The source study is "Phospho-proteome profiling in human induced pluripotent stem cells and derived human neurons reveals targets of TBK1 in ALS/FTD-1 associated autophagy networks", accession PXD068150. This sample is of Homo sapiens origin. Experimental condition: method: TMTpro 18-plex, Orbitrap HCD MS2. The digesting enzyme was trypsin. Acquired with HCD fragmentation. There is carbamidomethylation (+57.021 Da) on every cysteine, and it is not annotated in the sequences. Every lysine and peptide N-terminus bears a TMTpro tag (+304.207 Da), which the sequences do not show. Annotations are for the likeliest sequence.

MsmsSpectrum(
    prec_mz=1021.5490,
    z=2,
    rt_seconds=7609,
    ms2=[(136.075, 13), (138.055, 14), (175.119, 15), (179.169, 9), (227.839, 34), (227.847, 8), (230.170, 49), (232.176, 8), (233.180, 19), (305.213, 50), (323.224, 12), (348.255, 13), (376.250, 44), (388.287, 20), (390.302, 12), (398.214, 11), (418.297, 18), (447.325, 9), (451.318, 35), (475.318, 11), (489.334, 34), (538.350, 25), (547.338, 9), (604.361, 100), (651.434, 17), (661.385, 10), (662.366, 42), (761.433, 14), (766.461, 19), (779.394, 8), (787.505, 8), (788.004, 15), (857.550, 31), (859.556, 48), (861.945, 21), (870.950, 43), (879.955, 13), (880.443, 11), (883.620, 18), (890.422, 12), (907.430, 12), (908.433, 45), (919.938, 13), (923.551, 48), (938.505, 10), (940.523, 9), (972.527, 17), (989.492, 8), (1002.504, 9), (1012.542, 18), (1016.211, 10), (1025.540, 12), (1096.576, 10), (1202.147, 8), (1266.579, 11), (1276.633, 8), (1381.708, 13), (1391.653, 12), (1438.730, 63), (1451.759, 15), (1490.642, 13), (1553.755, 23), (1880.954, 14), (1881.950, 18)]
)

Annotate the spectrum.
- y1, 451.318
- y2, 538.350
- y3, 651.434
- y4, 766.461
- y6, 938.505
- y7, 1025.540
- y8, 1096.576
- y11, 1381.708
- y12, 1438.730
- y13, 1553.755
- b1, 376.250
- b2, 489.334
- b3, 604.361
- b4, 661.385
- b11, 1276.633
- b12, 1391.653
- a1, 348.255
- precursor-H2O++, 1012.542
- intact tag, 305.213

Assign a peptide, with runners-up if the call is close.
1. AIN(deam)GPTSASGDDISK, probability 99%

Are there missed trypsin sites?
No, none.